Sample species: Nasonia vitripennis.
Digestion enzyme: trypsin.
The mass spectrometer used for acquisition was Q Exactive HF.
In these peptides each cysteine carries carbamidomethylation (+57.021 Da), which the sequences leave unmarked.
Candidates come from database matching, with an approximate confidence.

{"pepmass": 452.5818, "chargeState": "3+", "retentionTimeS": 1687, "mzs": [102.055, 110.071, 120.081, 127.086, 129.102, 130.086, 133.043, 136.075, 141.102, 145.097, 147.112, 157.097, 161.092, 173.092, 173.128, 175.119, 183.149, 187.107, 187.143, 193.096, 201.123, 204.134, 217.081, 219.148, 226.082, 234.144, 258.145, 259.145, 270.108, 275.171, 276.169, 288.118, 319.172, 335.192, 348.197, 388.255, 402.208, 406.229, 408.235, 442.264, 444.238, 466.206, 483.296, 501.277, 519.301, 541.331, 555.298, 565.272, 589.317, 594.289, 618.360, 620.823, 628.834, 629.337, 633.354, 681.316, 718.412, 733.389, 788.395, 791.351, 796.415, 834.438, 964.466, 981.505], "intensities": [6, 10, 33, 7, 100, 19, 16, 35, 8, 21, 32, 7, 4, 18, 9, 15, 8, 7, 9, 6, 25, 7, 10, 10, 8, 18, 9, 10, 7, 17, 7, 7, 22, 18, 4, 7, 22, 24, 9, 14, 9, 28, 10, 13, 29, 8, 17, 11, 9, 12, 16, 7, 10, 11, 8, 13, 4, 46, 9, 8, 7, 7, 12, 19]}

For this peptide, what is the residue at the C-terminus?
K, that is, lysine.

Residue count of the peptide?
Peptide length = 12 residues.

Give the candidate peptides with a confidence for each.
1. VFKGQYNLATSK, secure

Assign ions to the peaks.
147.112 y1; 234.144 y2; 335.192 y3; 406.229 y4; 633.354 y6; 796.415 y7; 981.505 y9; 555.298 y10^2; 628.834 y11^2; 129.102 y1-H2O; 130.086 y1-NH3; 964.466 y9-NH3; 219.148 a2; 120.081 imm(F); 136.075 imm(Y); 629.337 y11^2 M+1
Apparently also in the isolation window: KVDVVSCVM[Oxidation]GSR, 3+, precursor 451.56. Ions: 175.119 y1; 319.172 y3; 442.264 b4; 466.206 y4; 541.331 b5; 565.272 y5; 788.395 b7